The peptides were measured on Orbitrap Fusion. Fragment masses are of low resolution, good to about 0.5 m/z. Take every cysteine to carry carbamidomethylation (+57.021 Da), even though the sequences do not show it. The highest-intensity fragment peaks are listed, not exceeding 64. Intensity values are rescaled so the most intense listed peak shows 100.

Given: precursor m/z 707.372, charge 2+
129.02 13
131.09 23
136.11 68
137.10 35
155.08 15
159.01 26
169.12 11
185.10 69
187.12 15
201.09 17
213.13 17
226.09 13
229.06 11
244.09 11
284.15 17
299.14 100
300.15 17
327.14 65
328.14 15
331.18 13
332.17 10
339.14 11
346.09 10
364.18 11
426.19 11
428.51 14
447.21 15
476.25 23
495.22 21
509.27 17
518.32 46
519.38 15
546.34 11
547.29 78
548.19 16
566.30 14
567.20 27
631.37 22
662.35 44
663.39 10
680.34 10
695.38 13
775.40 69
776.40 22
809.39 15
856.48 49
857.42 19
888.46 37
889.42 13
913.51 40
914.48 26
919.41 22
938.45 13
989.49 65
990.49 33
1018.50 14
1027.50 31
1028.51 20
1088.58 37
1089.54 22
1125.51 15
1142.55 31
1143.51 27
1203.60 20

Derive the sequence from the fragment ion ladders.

Precursor neutral mass is 1412.729 Da (m/z 707.372, charge state 2+).

From the C-terminus, the y series, with water plus one proton (19.018) as its origin:
y? 185.10: +166.08 = a gap that this step does not resolve
y? 284.15: +99.05 = V
y? 447.21: +163.06 = Y
y? 518.32: +71.11 = A
y? 631.37: +113.05 = L/I
y? 856.48: +225.11 = possibly K/Q + P (order not shown)
y? 913.51: +57.03 = G
y? 1027.50: +113.99 = N
y? 1142.55: +115.05 = D
Taking the last y ion from MH+ leaves 271.19 = possibly D + R (order not shown)

Result: [271.19 Da]DNG[225.11 Da]LAYV[166.08 Da], incomplete where a mass is shown. Each L may be isoleucine.

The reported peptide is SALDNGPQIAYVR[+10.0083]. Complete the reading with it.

271.19 Da is SAL, whose residues add up to 271.153.
225.11 Da is PQ, whose residues add up to 225.111.
166.08 Da is R[+10.0083], whose residues add up to 166.109.
The whole peptide comes to 1412.729 Da, against 1412.729 measured.

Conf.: almost certain
Marked peaks: 131.09 is a2 | 136.11 is Imm-Y | 159.01 is b2 | 185.10 is y1 | 244.09 is a3 | 284.15 is y2 | 447.21 is y3 | 518.32 is y4 | 519.38 is y4+i | 631.37 is y5 | 856.48 is y7 | 857.42 is y7+i | 913.51 is y8 | 914.48 is y8+i | 1027.50 is y9 | 1028.51 is y9+i | 1125.51 is y10-NH3 | 1142.55 is y10 | 1143.51 is y10+i